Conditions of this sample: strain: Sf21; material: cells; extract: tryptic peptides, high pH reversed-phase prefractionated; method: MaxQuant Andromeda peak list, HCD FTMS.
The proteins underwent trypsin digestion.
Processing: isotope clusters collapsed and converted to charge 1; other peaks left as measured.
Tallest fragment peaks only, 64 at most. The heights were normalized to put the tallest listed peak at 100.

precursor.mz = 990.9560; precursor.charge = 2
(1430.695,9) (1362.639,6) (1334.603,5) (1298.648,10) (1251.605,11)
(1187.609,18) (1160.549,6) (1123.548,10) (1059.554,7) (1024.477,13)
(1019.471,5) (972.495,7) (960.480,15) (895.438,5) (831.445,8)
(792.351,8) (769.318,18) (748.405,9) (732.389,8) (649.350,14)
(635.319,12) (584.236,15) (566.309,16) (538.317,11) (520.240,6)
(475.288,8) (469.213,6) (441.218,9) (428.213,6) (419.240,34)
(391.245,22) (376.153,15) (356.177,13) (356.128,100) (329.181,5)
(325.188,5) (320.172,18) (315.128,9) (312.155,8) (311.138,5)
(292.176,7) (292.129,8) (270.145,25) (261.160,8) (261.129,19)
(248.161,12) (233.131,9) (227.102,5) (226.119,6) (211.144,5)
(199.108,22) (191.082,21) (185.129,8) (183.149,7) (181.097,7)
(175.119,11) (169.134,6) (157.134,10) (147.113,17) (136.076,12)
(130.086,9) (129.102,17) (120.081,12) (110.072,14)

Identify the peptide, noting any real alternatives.
EPM(+15.99)LDQGAVEM(+15.99)LC(+57.02)NLTK
P(correct): 99%

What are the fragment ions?
356.128 (b3-H2O), 199.108 (a2), 769.318 (b7-H2O), 1187.609 (y11-CH4SO), 129.102 (y1-H2O), 147.113 (y1), 584.236 (b5-H2O), 376.153 (int(M(+15.99)LD)), 960.480 (y8-CH4SO), 1024.477 (y8), 248.161 (y2), 635.319 (y5), 1251.605 (y11), 1123.548 (y9), 130.086 (y1-NH3), 1430.695 (y13-CH4SO), 748.405 (y6), 475.288 (y4), 831.445 (y7-CH4SO), 1059.554 (y9-CH4SO), 469.213 (b4-H2O), 1362.639 (y12-NH3), 329.181 (int(NLT)), 895.438 (y7), 227.102 (b2)